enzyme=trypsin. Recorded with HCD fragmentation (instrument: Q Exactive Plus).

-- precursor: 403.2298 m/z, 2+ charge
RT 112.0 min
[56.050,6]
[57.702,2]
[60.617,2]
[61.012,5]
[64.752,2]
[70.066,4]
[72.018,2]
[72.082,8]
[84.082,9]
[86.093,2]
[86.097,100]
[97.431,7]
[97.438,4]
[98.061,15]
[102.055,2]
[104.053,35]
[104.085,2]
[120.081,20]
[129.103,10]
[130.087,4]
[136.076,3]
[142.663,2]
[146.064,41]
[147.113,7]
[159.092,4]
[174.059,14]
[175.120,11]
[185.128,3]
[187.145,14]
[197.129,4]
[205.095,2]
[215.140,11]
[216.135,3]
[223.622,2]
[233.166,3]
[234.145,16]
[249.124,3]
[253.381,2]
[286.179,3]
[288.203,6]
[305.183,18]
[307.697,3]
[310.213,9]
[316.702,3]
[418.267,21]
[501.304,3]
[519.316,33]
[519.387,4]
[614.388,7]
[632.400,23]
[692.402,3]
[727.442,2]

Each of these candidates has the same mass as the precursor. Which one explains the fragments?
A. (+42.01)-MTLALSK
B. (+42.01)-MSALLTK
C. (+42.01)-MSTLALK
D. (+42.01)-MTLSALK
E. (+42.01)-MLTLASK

Answer: E, (+42.01)-MLTLASK. Matched ions (b and y): 6 for A, 4 for B, 4 for C, 5 for D and 8 for E.

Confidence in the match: secure
Interpreted peaks: 86.097 = imm L/I | 146.064 = a1 | 104.053 = imm M | 519.316 = y5 | 632.400 = y6 | 418.267 = y4 | 305.183 = y3 | 234.145 = y2 | 187.145 = int LT-CO | 174.059 = b1 | 215.140 = int LT | 129.103 = y1-H2O | 84.082 = imm K-NH3 | 147.113 = y1 | 614.388 = y6-H2O | 197.129 = int LT-H2O | 130.087 = y1-NH3 | 501.304 = y5-H2O | 307.697 = y6-H2O++ | 316.702 = y6++ | 216.135 = y2-H2O | 185.128 = int LA | 286.179 = int TLA